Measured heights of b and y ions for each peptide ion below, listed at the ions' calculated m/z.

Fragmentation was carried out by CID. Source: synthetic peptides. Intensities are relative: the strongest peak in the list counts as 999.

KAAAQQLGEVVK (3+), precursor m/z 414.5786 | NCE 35
136.092	1	b3^2
147.113	26	y1
173.128	1	y3^2
200.139	14	b2
235.640	156	b5^2
237.650	3	y4^2
246.181	18	y2
266.160	21	y5^2
271.176	24	b3
299.669	332	b6^2
322.703	106	y6^2
342.214	414	b4
345.250	23	y3
356.211	623	b7^2
384.722	25	b8^2
386.732	113	y7^2
449.243	12	b9^2
450.761	12	y8^2
470.272	126	b5
474.292	31	y4
486.280	10	y9^2
498.777	28	b10^2
521.798	11	y10^2
531.314	999	y5
548.311	97	b11^2
557.317	16	y11^2
598.331	285	b6
644.398	323	y6
711.415	7	b7
768.436	1	b8
772.456	84	y7
897.479	1	b9
900.515	1	y8
971.552	1	y9
996.547	4	b10

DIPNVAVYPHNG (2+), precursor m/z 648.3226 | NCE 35
190.082	1	y2
229.118	8	b2
326.171	2	b3
327.141	30	y3
424.194	79	y4
428.719	1	y8^2
440.214	3	b4
534.267	999	y10^2
539.282	70	b5
587.257	283	y5
590.809	8	y11^2
610.320	40	b6
686.326	48	y6
709.388	180	b7
757.363	107	y7
856.431	12	y8
872.451	58	b8
969.504	3	b9
970.474	5	y9
1067.527	36	y10
1106.563	1	b10

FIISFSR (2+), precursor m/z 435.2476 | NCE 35
175.119	5	y1
261.160	404	b2
262.151	58	y2
305.171	17	y5^2
361.713	3	y6^2
374.244	87	b3
409.219	57	y3
461.276	27	b4
496.251	220	y4
608.344	8	b5
609.336	999	y5
695.376	3	b6
722.420	11	y6

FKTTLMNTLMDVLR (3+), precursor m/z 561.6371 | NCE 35
175.119	34	y1
189.113	7	b3^2
194.139	3	y3^2
276.171	74	b2
288.203	63	y2
296.179	4	b5^2
317.173	71	y5^2
361.699	14	b6^2
373.715	48	y6^2
377.218	17	b3
387.271	80	y3
418.720	24	b7^2
424.239	35	y7^2
469.244	100	b8^2
478.266	26	b4
481.260	63	y8^2
502.298	420	y4
525.786	278	b9^2
546.781	108	y9^2
591.307	116	b10^2
591.350	116	b5
603.323	17	y10^2
633.339	999	y5
648.820	64	b11^2
653.846	24	y11^2
698.354	11	b12^2
704.370	73	y12^2
722.391	133	b6
746.423	198	y6
754.896	38	b13^2
768.418	14	y13^2
836.433	63	b7
847.471	44	y7
937.481	45	b8
961.514	24	y8
1050.565	40	b9
1181.606	1	b10
1205.638	1	y10
1395.701	1	b12

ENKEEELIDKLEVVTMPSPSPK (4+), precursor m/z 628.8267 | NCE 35
244.093	9	b2
244.166	9	y2
251.119	3	b4^2
258.145	11	y5^2
306.671	115	y6^2
331.198	9	y3
372.188	27	b3
372.191	27	y7^2
410.207	9	b10^3
422.715	43	y8^2
428.250	20	y4
436.703	22	b7^2
447.901	10	b11^3
472.250	21	y9^2
490.916	13	b12^3
493.245	27	b8^2
501.230	8	b4
515.282	38	y5
521.784	7	y10^2
550.759	31	b9^2
556.961	132	b14^3
585.330	190	y16^3
586.305	42	y11^2
590.644	327	b15^3
612.335	999	y6
634.324	54	b16^3
642.847	6	y12^2
666.675	9	b17^3
671.348	15	b11^2
671.359	15	y18^3
695.686	17	b18^3
714.373	10	y19^3
728.036	10	b19^3
735.870	47	b12^2
743.376	84	y7
759.316	34	b6
764.408	13	y14^2
785.404	229	b13^2
789.398	28	b21^3
795.086	25	y21^3
820.950	55	y15^2
834.938	204	b14^2
844.423	93	y8
872.400	18	b7
877.492	286	y16^2
885.462	451	b15^2
942.013	31	y17^2
943.492	26	y9
950.982	119	b16^2
985.484	6	b8
999.509	5	b17^2
1006.535	1	y18^2
1042.560	4	y10
1043.025	4	b18^2
1091.551	3	b19^2
1100.511	5	b9
1171.603	1	y11
1183.593	1	b21^2
1341.690	1	b11
1412.782	2	y13

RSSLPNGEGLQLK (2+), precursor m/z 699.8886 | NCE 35
244.140	38	b2
260.197	179	y2
328.180	8	b6^2
331.172	89	b3
344.205	7	y6^2
388.255	84	y3
421.212	19	b8^2
444.257	596	b4
449.723	74	b9^2
478.264	12	y9^2
501.340	77	y4
506.265	148	b10^2
534.806	11	y10^2
541.309	62	b5
558.361	472	y5
570.294	131	b11^2
578.322	13	y11^2
621.838	4	y12^2
626.836	133	b12^2
655.352	197	b6
687.404	29	y6
712.374	93	b7
744.425	112	y7
841.416	801	b8
858.468	49	y8
898.438	506	b9
955.521	489	y9
1011.522	594	b10
1068.605	59	y10
1139.580	999	b11
1155.637	42	y11
1242.669	85	y12
1252.664	580	b12

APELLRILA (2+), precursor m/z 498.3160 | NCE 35
169.097	29	b2
203.139	54	y2
298.140	104	b3
316.223	20	y3
349.750	20	y6^2
397.250	96	b7^2
411.224	127	b4
414.271	38	y7^2
453.792	999	b8^2
462.797	437	y8^2
472.324	115	y4
524.308	43	b5
585.408	144	y5
680.409	91	b6
698.492	137	y6
793.493	175	b7
827.535	203	y7
906.577	25	b8
924.588	23	y8

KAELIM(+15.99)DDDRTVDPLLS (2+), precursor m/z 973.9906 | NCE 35
329.182	6	b3
332.218	4	y3
429.271	162	y4
442.266	14	b4
508.275	3	y9^2
524.237	2	b9^2
544.298	16	y5
555.350	40	b5
602.287	2	b10^2
623.302	7	y11^2
643.366	7	y6
652.811	9	b11^2
702.345	58	b12^2
702.385	58	b6
744.414	10	y7
753.361	29	y13^2
759.859	259	b13^2
808.385	25	b14^2
809.903	2	y14^2
817.412	75	b7
864.927	293	b15^2
874.425	8	y15^2
900.515	94	y8
909.943	26	y16^2
921.469	999	b16^2
932.439	119	b8
1015.542	87	y9
1047.466	54	b9
1130.569	65	y10
1203.567	14	b10
1245.596	37	y11
1304.615	14	b11
1392.631	58	y12
1403.683	85	b12
1505.715	30	y13
1518.710	512	b13
1615.763	1	b14
1618.799	15	y14
1728.847	3	b15
1747.842	9	y15
1818.879	7	y16